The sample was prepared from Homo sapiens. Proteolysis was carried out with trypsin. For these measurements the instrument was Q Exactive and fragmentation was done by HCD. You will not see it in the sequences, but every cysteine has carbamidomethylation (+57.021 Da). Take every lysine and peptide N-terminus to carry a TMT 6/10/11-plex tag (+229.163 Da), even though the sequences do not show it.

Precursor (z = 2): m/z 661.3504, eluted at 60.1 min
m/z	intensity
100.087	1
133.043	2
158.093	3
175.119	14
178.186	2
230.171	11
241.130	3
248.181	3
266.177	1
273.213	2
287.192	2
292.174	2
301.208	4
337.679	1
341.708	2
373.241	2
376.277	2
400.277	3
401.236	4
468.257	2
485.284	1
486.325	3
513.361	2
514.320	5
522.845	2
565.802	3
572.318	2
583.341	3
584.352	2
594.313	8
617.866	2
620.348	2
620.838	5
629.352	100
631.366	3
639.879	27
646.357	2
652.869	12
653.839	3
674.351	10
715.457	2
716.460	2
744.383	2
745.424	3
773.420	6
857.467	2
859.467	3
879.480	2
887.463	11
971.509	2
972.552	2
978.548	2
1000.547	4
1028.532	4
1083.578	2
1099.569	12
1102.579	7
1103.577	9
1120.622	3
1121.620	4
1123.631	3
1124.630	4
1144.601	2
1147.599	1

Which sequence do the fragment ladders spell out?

The precursor ion (m/z 661.3504, charge 2+) has a neutral mass of 1320.686 Da.

Reading from the N-terminal end, the b series starts at a proton (1.007):
b1 287.192: +286.185 = G with the terminal +229.16
b2 401.236: +114.044 = N
b3 514.320: +113.084 = L/I
b4 674.351: +160.031 = C(+57.02)
b5 773.420: +99.069 = V
b6 887.463: +114.043 = N
b7 1000.547: +113.084 = L/I
Beyond the last b ion, up to the whole peptide (MH+, less water): 303.14 = a gap, perhaps M(+15.99) + R

Putting the steps together: GNLCVNL(303.14 Da). This is not a full sequence. I and L are not distinguished.

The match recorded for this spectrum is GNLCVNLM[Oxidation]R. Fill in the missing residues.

303.14 Da is M[Oxidation]R, whose residues add up to 303.137.
The whole peptide comes to 1320.685 Da, against 1320.686 measured.

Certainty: 0.99
Ion assignments: 629.352 p-64^2+; 175.119 y1; 887.463 b6; 230.171 intact tag; 674.351 b4; 773.420 b5; 514.320 b3; 401.236 b2; 1000.547 b7; 859.467 a6; 745.424 a5; 158.093 y1-17; 486.325 a3; 646.357 a4; 972.552 a7; 744.383 y6-64; 287.192 b1; 373.241 a2; 857.467 y7-64; 133.043 Imm-C(cam); 1083.578 b8-64; 584.352 y5-64; 971.509 y8-64; 485.284 y4-64